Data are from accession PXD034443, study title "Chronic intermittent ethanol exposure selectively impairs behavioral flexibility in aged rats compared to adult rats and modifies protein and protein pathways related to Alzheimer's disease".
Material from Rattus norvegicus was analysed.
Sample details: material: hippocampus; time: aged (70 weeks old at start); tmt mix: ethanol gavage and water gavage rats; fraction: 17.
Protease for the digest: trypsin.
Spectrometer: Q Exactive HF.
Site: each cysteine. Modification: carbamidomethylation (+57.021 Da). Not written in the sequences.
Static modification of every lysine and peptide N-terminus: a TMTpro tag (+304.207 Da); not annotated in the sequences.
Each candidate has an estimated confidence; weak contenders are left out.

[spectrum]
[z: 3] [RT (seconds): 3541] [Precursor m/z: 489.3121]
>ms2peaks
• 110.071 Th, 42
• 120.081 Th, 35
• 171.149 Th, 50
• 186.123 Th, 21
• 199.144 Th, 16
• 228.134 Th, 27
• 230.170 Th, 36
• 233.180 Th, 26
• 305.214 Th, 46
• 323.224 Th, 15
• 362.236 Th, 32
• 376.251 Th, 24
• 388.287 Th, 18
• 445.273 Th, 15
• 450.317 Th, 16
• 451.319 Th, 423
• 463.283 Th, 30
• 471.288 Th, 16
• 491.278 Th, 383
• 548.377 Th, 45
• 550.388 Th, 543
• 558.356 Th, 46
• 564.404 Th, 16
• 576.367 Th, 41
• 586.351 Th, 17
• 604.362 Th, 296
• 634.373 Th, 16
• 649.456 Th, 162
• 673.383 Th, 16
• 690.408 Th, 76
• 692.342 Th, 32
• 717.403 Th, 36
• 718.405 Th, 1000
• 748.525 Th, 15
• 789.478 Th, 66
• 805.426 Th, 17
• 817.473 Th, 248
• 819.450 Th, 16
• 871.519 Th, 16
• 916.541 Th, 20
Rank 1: GEINVVVK
Confidence: 0.99
Alternatives: none
Modifications: only the fixed ones
Precursor mass error: -1.1 ppm
Matched intensity: 87%
Protein match: C2 calcium-dependent domain containing 5 (C2cd5, A0ABK0LND7)
Protein's organism: Rattus norvegicus
Observed mass: 1464.914 Da
Order taken from the database: none
Identified fragments: 451.319 = y1 | 550.388 = y2 | 649.456 = y3 | 748.525 = y4 | 362.236 = b1 | 491.278 = b2 | 604.362 = b3 | 718.405 = b4 | 817.473 = b5 | 916.541 = b6 | 586.351 = b3-H2O | 463.283 = a2 | 576.367 = a3 | 690.408 = a4 | 789.478 = a5 | 171.149 = int. VV-CO | 199.144 = int. VV | 228.134 = int. IN | 305.214 = whole tag